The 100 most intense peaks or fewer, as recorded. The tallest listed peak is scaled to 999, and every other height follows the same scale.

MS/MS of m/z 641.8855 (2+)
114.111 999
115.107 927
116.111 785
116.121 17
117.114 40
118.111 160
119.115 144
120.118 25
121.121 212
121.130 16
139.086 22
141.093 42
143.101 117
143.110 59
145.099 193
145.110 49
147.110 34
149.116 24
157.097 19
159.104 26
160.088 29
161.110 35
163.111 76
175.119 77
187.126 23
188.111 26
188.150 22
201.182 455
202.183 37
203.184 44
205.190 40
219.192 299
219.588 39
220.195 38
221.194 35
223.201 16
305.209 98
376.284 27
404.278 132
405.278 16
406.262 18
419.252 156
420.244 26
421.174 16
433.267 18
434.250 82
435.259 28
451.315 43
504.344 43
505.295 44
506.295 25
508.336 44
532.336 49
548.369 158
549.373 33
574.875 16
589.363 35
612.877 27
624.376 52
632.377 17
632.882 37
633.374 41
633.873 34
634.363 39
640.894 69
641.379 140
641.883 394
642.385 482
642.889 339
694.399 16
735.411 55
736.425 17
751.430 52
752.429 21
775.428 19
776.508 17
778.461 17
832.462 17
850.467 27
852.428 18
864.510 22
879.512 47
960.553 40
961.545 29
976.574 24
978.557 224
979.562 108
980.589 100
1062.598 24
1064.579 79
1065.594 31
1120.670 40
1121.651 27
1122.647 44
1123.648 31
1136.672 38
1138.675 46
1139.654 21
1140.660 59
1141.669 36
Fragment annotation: 451.315 y1 +K[+304.2054], 508.336 y2 +G, 694.399 y4 +GE, 751.430 y5 +G, 864.510 y6 +L, 419.252 b1 +[+304.2054]-N, 532.336 b2 +L, 589.363 b3 +G, 775.428 b5 +GE, 832.462 b6 +G, 504.344 a2, 632.882 prec-H2O^2+, 633.374 prec-NH3^2+, 641.883 prec^2+, 305.209 tag ion, 114.111 reporter, 115.107 reporter, 116.111 reporter, 116.121 reporter, 117.114 reporter, 118.111 reporter, 119.115 reporter, 120.118 reporter, 121.121 reporter, 633.873 prec-NH3^2+ isotope, 642.385 prec^2+ isotope, 642.889 prec^2+ 2nd isotope, 752.429 y5 isotope
Best match: [+304.2054]-NLGGEGK[+304.2054], probability 90%
Formula: C41[13C]14H95N15[15N]2O17
Error: +4.8 ppm
Explained intensity: 56%
Bond coverage: 5 of 6
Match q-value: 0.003
Species: Penaeus vannamei
Residues whose order the peaks leave open: G4-E5

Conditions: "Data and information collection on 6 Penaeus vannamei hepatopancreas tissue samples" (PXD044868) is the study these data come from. Source species: Penaeus vannamei. The sample: material: hepatopancreas; treatment: white spot syndrome virus infection; time: 12 h post infection. Digestion was done with trypsin. The instrument was Q Exactive HF.